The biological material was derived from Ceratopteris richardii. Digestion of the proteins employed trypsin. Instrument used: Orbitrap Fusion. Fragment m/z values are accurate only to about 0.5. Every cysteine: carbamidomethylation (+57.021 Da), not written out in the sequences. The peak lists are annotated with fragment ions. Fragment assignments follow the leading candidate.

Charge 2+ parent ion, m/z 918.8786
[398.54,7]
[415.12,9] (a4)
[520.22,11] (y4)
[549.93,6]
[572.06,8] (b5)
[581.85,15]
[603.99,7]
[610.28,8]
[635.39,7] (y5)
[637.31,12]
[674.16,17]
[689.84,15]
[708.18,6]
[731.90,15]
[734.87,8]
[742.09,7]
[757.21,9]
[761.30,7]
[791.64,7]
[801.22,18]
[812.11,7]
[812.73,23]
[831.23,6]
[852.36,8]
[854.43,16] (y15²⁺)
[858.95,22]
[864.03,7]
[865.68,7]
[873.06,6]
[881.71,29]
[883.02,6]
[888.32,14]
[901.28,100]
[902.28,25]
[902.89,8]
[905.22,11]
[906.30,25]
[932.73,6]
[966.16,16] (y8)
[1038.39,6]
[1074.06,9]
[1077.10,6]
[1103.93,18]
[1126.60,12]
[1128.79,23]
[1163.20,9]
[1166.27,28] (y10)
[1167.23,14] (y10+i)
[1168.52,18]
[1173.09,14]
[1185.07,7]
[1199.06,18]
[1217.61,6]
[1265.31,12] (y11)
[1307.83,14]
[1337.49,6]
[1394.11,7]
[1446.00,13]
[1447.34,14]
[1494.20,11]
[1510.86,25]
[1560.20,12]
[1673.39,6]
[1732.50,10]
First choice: EVDVEVEADSEDEDEK
Match probability: 0.90
Modified residues: none | Elemental formula: C73H113N17O38 | Mass error: -0.3 ppm | Bonds covered: 6 of 15 | Protein match: Endoplasmin homolog (KP509_32G055000, A0A8T2QTH4) | Residues: 288-303 | Species: Ceratopteris richardii